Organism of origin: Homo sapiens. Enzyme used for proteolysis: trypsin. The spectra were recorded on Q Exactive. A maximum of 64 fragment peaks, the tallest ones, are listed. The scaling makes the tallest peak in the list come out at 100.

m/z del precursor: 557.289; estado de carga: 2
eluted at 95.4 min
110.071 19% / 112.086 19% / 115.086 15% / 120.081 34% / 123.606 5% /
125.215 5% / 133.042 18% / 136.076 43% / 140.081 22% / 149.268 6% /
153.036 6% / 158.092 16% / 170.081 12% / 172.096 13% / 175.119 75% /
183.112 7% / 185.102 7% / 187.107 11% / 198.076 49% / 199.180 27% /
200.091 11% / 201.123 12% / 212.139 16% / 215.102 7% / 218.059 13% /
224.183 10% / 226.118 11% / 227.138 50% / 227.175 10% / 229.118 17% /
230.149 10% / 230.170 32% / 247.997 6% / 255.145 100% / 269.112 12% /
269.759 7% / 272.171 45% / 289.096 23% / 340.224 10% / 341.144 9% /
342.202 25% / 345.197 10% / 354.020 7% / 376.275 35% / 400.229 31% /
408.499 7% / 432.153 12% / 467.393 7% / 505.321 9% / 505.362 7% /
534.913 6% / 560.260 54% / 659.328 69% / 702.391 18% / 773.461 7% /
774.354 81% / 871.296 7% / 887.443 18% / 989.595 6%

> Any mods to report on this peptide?
Yes, report acetylation on the N-terminus and carbamidomethylation on C6.

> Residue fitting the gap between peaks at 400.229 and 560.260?
The gap comes to 160.031. The residue that fits is cysteine (C) with carbamidomethylation, residue mass 160.031.

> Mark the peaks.
ion	m/z
y1 +R	175.119
y2 +P	272.171
y4 +GA	400.229
y5 +C[+57.0215]	560.260
y6 +V	659.328
y7 +D	774.354
y8 +L	887.443
b2 +[+42.0106]-AL	227.138
b3 +L	340.224
y1-17	158.092
y2-17	255.145
internal DV-28	187.107
internal LL-28	199.180
internal LD-28	201.123
internal DV	215.102
internal C[+57.0215]G	218.059
internal GAP	226.118
internal LL	227.175
internal LD	229.118
internal C[+57.0215]GA	289.096
internal LLD	342.202
internal DVC[+57.0215]G	432.153
immonium R-17	112.086
immonium C(cam)	133.042

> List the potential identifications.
{"[+42.0106]-ALLDVC[+57.0215]GAPR": "very strong"}

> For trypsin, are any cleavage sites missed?
None present.

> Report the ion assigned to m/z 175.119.
It is y1 at m/z 175.119: the last residue (R), charge 1+.

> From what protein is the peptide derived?
Proteasome subunit beta type-8 (PSMB8, P28062), residues 2 to 11.

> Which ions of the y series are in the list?
y1, y2, y4, y5, y6, y7 and y8.